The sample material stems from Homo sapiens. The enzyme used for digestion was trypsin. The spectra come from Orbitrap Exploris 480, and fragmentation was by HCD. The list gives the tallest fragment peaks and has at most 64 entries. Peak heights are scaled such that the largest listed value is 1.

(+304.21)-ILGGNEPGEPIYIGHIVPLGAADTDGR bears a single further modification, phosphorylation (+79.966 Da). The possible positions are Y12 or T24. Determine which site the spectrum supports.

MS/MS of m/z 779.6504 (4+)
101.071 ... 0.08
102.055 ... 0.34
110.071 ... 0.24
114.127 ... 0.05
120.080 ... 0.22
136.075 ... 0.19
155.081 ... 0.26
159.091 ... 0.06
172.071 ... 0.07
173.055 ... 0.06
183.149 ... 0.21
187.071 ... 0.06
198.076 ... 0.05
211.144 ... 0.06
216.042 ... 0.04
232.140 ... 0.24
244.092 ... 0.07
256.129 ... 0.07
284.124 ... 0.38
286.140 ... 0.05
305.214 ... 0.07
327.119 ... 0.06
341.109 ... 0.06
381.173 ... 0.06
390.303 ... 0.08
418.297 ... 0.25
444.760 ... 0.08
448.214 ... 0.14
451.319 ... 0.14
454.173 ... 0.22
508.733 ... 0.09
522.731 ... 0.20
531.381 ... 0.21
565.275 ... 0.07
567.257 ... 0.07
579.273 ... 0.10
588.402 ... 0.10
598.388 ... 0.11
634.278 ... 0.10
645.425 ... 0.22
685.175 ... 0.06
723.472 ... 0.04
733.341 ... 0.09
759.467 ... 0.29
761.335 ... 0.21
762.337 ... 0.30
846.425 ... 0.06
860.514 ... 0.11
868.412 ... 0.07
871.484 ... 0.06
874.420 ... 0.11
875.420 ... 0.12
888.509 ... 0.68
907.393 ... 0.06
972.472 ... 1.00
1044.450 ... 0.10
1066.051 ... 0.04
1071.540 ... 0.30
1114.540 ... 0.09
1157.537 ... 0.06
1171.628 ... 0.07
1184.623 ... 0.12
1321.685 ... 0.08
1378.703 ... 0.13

(+304.21)-ILGGNEPGEPIY(+79.97)IGHIVPLGAADTDGR, with Y12 as the site. On the basis of y8 at 762.337, y10 at 972.472 and y11 at 1071.540, the site that fits is Y12, not T24.

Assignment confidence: secure
Assigned peaks:
972.47 y10
888.51 b6
284.12 EPG internal
102.06 immonium E
762.34 y8
1071.54 y11
759.47 b5
155.08 PG internal
418.30 b1
232.14 y2
110.07 immonium H
454.17 PIY(+79.97) internal
645.43 b4
531.38 b2
183.15 PI-CO internal
761.34 PIY(+79.97)IGH internal
136.08 immonium Y
448.21 y4
1378.70 y14
875.42 y9
1184.62 y12
860.51 a6
588.40 b3
634.28 y6
1114.54 y21^2+
1321.69 y13
390.30 a1
172.07 GN internal
1171.63 b9
244.09 NE internal
305.21 cleaved tag
567.26 PIY(+79.97)I internal
211.14 PI internal
871.48 b6-NH3
187.07 GE internal
173.06 DG internal
216.04 immonium Y(ph)